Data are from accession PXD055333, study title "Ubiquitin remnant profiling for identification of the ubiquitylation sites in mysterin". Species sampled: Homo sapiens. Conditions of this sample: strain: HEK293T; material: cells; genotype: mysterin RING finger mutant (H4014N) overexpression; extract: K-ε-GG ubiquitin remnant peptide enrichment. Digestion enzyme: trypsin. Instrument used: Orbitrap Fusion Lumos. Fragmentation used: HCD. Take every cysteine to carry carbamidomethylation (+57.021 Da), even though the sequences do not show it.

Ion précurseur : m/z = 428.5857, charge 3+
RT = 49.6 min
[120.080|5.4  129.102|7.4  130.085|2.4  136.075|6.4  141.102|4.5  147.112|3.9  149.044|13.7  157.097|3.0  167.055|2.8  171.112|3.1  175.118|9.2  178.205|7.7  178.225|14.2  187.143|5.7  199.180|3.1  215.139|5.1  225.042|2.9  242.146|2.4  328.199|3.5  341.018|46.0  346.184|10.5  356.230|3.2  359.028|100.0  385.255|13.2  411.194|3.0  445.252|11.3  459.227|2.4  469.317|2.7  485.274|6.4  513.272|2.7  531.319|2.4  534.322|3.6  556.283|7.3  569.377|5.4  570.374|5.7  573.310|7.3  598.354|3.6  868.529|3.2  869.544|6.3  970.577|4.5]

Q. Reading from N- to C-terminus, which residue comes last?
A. That is arginine (R).

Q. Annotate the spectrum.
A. 175.12 (y1), 346.18 (y3), 445.25 (y4), 573.31 (y5), 485.27 (b3), 598.35 (b4), 356.23 (b5^2+), 556.28 (y5-17), 215.14 (a2)

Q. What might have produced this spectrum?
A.
1. LEK(gg)IIQVGNR [almost certain, 99%]